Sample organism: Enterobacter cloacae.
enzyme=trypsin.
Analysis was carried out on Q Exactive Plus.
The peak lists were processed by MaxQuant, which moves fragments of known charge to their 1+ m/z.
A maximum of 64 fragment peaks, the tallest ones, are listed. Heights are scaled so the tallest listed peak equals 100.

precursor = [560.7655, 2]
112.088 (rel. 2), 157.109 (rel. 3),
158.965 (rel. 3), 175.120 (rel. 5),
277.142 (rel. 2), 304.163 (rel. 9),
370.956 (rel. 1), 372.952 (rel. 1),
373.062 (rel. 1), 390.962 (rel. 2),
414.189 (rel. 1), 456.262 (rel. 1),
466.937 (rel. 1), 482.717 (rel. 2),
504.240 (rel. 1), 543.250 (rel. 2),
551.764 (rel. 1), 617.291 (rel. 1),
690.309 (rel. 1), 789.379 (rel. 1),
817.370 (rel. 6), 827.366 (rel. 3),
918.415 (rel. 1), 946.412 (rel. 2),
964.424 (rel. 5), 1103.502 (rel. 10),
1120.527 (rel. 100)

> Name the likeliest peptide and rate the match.
#1 RHHGEAEER - 0.99

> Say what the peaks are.
112.088  immonium R-NH3
157.109  y1-H2O
175.120  y1
277.142  b2-NH3
304.163  y2
414.189  y7++
482.717  y8++
504.240  y4
551.764  precursor-H2O++
617.291  b5
690.309  y6
789.379  a7
817.370  b7
827.366  y7
918.415  a8
946.412  b8
964.424  y8
1120.527  precursor

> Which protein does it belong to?
Glyoxylate/hydroxypyruvate reductase B (ghrB, A0A7H8UBI4), residues 178 to 186.

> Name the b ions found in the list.
b5, b7 and b8.

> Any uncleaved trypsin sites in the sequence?
The peptide has 1, after R1.

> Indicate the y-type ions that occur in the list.
y1, y2, y4, y6, y7 and y8.